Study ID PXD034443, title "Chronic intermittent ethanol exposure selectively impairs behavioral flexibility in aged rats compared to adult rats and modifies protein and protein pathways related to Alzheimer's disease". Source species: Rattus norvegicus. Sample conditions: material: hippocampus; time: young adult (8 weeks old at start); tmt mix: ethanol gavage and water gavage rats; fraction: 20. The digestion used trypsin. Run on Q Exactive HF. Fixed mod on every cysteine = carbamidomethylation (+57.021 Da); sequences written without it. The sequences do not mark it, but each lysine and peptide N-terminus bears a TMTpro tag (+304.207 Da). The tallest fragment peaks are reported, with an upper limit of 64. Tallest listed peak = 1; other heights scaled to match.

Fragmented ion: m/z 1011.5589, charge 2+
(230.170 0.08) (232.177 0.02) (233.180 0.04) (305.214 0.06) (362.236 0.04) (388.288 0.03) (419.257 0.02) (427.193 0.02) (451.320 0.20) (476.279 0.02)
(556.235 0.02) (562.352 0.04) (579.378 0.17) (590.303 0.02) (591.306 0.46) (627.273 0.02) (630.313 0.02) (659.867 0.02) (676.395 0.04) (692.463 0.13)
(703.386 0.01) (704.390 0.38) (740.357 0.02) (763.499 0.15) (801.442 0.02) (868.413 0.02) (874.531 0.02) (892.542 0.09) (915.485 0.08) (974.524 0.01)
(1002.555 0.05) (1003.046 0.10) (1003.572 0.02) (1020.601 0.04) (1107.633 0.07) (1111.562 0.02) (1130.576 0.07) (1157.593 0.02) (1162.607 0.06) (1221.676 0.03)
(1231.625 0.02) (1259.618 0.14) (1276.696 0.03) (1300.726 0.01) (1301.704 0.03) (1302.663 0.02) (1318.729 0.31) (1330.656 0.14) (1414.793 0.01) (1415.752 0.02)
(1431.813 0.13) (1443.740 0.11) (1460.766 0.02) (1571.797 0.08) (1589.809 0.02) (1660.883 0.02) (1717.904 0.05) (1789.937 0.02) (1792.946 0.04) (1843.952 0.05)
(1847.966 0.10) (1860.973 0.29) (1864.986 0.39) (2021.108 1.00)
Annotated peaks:
  451.320 y(1) +K
  579.378 y(2) +Q
  692.463 y(3) +L
  763.499 y(4) +A
  892.542 y(5) +E
  1020.601 y(6) +Q
  1107.633 y(7) +S
  1221.676 y(8) +N
  1318.729 y(9) +P
  659.867 y(9)++
  1431.813 y(10) +L
  1660.883 y(13) +GGD
  362.236 b(1) +G
  419.257 b(2) +G
  476.279 b(3) +G
  591.306 b(4) +D
  704.390 b(5) +L
  801.442 b(6) +P
  915.485 b(7) +N
  1130.576 b(9) +SQ
  1259.618 b(10) +E
  1330.656 b(11) +A
  1443.740 b(12) +L
  1571.797 b(13) +Q
  562.352 y(2)-NH3
  874.531 y(5)-H2O
  1003.572 y(6)-NH3
  1300.726 y(9)-H2O
  1301.704 y(9)-NH3
  1414.793 y(10)-NH3
  676.395 a(5)
  1231.625 a(10)
  1302.663 a(11)
  1415.752 a(12)
  1002.555 p-H2O++
  1003.046 p-NH3++
  427.193 int. PNSQ
  556.235 int. PNSQE
  627.273 int. PNSQEA
  305.214 whole tag
Peptide call: GGGDLPNSQEALQK, 99%
PTMs: only the fixed ones
Molecular formula: C74[13C]14H146N20[15N]4O29
Calculated mass: 2021.1039 Da
Precursor mass error: -0.3 ppm
Explained intensity: 59%
Cleavages seen: 13 of 13
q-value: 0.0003
Neutral mass: 2021.103 Da